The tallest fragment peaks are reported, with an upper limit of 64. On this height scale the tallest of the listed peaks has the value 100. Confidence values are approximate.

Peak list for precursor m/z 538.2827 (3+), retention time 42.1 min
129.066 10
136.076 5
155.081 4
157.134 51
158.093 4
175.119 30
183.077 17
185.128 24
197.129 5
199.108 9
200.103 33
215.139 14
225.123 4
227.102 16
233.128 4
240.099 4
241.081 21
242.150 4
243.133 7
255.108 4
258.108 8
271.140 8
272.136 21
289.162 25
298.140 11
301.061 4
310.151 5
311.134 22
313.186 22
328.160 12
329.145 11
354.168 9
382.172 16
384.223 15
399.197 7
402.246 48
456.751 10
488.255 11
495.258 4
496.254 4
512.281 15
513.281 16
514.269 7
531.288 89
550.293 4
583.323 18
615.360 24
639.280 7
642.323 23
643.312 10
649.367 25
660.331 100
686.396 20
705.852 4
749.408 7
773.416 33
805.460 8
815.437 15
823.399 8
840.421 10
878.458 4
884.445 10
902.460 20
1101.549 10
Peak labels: {"y1": 175.119, "y2": 289.162, "y3": 402.246, "y4": 531.288, "y5": 660.331, "y6": 773.416, "y7": 902.460, "y9": 1101.549, "b2": 185.128, "b3": 313.186, "b4": 384.223, "b5": 512.281, "b6": 583.323, "b8": 840.421, "y1-NH3": 158.093, "y2-NH3": 272.136, "y4-H2O": 513.281, "y5-H2O": 642.323, "y7-H2O": 884.445, "y12-H2O^2+": 705.852, "b5-NH3": 495.258, "b8-NH3": 823.399, "a2": 157.134, "int(QA)": 200.103, "int(EL-CO)": 215.139, "int(EL-H2O)": 225.123, "int(QE-H2O)": 240.099, "int(LQ)": 242.150, "int(EL)": 243.133, "int(QE)": 258.108, "int(AQA)": 271.140, "int(AQE-H2O)": 311.134, "int(QAQ)": 328.160, "int(AQE)": 329.145, "int(QAQA)": 399.197}
Candidates, best first:
1) ALQAQAQELEELNR 99%
Modified residues: none
Molecular formula: C67H113N21O25
Calculated monoisotopic mass: 1611.8216 Da
Bond coverage: 12 of 13
Source protein: Ras association domain-containing protein 7 (RASSF7, Q02833)
Species: Homo sapiens
Order not fixed by the main ion series: A1-L2

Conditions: The sample was prepared from Homo sapiens. For digestion, trypsin was used. Fragmentation type: HCD.